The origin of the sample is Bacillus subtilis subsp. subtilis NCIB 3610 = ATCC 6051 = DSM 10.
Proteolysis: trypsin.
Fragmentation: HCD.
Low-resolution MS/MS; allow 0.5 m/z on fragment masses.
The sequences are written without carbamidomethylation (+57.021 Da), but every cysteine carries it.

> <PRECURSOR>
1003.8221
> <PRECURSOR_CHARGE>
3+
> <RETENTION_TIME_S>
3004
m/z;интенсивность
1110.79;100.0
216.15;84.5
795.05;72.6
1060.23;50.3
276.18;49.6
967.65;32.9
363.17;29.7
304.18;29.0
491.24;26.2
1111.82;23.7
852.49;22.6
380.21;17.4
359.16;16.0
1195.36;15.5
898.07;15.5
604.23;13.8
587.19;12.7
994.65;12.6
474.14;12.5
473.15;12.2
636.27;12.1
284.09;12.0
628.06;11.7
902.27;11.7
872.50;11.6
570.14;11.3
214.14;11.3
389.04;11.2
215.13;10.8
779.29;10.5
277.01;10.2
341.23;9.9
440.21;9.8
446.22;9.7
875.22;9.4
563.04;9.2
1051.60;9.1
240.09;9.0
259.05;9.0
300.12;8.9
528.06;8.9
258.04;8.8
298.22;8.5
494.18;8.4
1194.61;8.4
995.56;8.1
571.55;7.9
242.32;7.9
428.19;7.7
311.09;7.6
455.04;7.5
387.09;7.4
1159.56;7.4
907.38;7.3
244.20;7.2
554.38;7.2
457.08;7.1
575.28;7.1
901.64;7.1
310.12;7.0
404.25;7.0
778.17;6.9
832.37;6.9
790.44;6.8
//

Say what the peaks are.
ion	m/z
y3 +ALR	359.16
y4²⁺ +Q	244.20
y14²⁺	795.05
y15²⁺ +D	852.49
y16²⁺ +V	902.27
y17²⁺ +M	967.65
y19²⁺ +NA	1060.23
y20²⁺ +T	1110.79
b2 +SQ	216.15
b3 +F	363.17
b4 +Q	491.24
b5 +I	604.23
b6 +W	790.44
y3-H2O	341.23
b4-NH3	474.14
b5-NH3	587.19
b4-H2O or y8²⁺	473.15

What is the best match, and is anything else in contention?
SQFQIWTNAMVDTSEGNRELTNQALR [99%]

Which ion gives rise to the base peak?
m/z 1110.79 is identified as y20²⁺, representing the last 20 residues (TNAMVDTSEGNRELTNQALR), charge 2+.

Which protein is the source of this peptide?
Polyketide biosynthesis cytochrome P450 PksS (pksS, O31785), residues 166 to 191.

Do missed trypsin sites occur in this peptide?
1 in total, after R18.